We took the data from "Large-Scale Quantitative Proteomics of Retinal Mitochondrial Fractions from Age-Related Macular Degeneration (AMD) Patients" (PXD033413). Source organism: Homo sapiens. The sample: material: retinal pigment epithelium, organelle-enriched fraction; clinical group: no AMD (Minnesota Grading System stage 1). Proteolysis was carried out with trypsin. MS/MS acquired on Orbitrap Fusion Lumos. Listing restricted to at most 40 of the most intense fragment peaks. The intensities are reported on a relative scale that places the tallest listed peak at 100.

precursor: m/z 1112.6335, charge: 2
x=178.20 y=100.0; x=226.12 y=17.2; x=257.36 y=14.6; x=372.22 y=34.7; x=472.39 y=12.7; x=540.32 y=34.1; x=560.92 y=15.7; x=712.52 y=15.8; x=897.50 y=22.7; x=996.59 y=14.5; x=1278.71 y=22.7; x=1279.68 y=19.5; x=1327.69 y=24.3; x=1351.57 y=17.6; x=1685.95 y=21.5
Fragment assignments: y3 = 372.22; y5 = 540.32; b12 = 1278.71
Ranked matches:
#1 MRPEIAGLKPANPPVLPAPQK: low